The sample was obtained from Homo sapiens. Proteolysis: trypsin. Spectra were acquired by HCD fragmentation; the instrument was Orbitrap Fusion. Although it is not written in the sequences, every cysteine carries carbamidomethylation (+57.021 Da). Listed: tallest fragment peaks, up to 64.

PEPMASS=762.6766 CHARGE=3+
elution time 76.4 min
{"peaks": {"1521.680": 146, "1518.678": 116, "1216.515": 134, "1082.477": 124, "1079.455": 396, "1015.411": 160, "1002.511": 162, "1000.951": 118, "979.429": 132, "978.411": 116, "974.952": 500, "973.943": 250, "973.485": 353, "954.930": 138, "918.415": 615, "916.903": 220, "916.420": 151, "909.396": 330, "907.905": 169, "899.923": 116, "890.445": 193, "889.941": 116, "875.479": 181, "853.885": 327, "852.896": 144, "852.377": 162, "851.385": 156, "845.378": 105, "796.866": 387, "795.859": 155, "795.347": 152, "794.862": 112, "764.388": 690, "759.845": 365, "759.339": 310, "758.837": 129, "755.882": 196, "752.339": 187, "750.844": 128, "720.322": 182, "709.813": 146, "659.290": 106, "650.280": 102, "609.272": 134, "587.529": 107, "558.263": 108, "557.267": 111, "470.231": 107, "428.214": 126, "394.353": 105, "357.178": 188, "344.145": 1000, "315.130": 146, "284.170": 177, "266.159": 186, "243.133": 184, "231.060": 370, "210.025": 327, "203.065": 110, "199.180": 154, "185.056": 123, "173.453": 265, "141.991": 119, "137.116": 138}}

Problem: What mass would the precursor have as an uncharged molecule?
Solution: In daltons, 2285.008, from (m/z − 1.00728) × 3.

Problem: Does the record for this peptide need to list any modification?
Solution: Yes. Modification(s): a heavy SILAC label on K20.

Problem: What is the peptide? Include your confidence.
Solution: DDIIENAPTTHTEEYSGEEK[Label:13C(6)15N(2)] (almost certain)

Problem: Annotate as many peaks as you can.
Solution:
y1-H2O: 137.12
a2: 203.07
b2: 231.06
y2-H2O: 266.16
y2: 284.17
int(ENA): 315.13
b3: 344.15
int(IEN): 357.18
int(IENA): 428.21
y4: 470.23
y5: 557.27
y11-H2O++: 650.28
y11++: 659.29
y12++: 709.81
y6: 720.32
b8-NH3: 851.39
y8: 978.41
y9: 1079.46
y10: 1216.52